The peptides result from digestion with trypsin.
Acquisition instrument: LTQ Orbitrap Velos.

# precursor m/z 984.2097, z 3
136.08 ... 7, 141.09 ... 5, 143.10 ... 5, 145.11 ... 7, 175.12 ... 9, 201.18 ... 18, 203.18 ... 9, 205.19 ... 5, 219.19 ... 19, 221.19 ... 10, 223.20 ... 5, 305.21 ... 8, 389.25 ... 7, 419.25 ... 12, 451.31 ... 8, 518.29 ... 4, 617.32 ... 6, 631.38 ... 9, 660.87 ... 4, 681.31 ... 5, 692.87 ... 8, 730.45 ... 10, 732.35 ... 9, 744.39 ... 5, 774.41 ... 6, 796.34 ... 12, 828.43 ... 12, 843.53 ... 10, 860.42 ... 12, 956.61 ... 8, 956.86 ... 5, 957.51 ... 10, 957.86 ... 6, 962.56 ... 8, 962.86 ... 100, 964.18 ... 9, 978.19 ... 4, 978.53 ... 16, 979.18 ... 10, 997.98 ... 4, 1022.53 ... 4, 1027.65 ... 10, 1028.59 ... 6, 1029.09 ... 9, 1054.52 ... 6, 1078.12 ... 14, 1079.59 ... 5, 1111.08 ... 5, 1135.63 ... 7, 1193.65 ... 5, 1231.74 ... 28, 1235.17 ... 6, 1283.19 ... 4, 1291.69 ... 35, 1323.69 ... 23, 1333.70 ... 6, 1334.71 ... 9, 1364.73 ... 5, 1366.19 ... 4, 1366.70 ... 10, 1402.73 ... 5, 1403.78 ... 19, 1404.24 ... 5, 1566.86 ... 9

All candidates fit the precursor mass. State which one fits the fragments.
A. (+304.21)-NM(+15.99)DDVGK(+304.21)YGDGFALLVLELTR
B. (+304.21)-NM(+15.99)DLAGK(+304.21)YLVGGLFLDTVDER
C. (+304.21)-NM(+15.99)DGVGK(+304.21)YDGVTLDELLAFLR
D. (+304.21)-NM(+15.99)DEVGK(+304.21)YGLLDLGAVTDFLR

Answer: A
Matched b and y ions per candidate: 23 for A, 4 for B, 5 for C and 4 for D.

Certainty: 0.90
Identified fragments: 136.08 imm. Y, 175.12 y1, 305.21 tag ion, 389.25 y3, 419.25 b1, 518.29 y4, 617.32 b3-CH4SO, 631.38 y5, 681.31 b3, 692.87 b7 2+, 730.45 y6, 732.35 b4-CH4SO, 774.41 b8 2+, 796.34 b4, 843.53 y7, 860.42 b10 2+, 956.61 y8, 962.86 parent-CH4SO 3+, 978.19 parent-H2O 3+, 978.53 parent-NH3 3+, 997.98 b13 2+, 1027.65 y9, 1028.59 y16 2+, 1029.09 y16 2+ isotope, 1054.52 b14 2+, 1078.12 y17 2+, 1111.08 b15 2+, 1135.63 y18 2+, 1231.74 y11, 1403.78 y13, 1566.86 y14